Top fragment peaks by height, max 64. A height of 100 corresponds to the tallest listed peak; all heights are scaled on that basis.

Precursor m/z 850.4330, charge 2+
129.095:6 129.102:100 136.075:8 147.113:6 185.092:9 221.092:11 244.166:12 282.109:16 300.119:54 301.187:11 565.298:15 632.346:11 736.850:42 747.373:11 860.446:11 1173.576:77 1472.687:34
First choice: VKPSDPSELDSLMGPK
Estimated confidence: very strong, 99%
Mods: none; Monoisotopic mass: 1698.8498 Da; Precursor mass error: +0.9 ppm; Share of listed intensity explained: 91%; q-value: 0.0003
Peak assignments:
129.095 6 ?
129.102 100 y(1)-H2O
136.075 8 ?
147.113 6 y(1)
185.092 9 internal-PS
221.092 11 ?
244.166 12 y(2)
282.109 16 internal-PSD-H2O
300.119 54 internal-PSD
301.187 11 y(3)
565.298 15 ?
632.346 11 y(6)
736.850 42 y(14)(2+)
747.373 11 y(7)
860.446 11 y(8)
1173.576 77 y(11)
1472.687 34 y(14)

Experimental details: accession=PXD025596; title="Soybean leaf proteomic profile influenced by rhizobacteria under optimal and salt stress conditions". Material from Glycine max was analysed. Recorded for this sample: material: leaf; setting: growth chamber, vermiculite; time: 28 days after planting. The proteins were cleaved with trypsin. For these measurements the instrument was Q Exactive HF.